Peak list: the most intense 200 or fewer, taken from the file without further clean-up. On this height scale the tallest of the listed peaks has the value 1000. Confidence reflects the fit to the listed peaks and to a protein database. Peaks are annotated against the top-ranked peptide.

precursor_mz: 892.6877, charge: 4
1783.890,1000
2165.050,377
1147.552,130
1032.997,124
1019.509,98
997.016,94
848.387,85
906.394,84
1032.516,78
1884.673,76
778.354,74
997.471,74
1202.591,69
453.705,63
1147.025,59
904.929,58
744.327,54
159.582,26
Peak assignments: 848.387: y14^2+, 904.929: y15^2+ +L, 1032.516: y18^2+ +AAL, 2165.050: y19 +T, 778.354: b6, 453.705: b7^2+ +Q, 1019.509: b8 +L, 1147.552: b9 +Q, 1202.591: y21-NH3^2+
Candidate sequences: {"HQQQQQQLQQQTAALLGQHEQHVTNYAM[Oxidation]HK": 0.90}
Mods: oxidation on M28 | Monoisotopic mass: 3566.7185 Da | Error: +0.9 ppm | Matched intensity: 39% | Source protein: Box A-binding factor (srp, P52172) | Species: Drosophila melanogaster | Order not fixed by the main ion series: H1-Q6, A13-L15, G17-K30

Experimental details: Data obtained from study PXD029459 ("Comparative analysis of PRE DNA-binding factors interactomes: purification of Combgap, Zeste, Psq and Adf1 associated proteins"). The specimen is from Drosophila melanogaster. Sample details: strain: S2 cells; material: nuclear extract; extract: immunoprecipitation eluate. The protein sample was treated with trypsin for digestion. Data acquired on Orbitrap Fusion Lumos.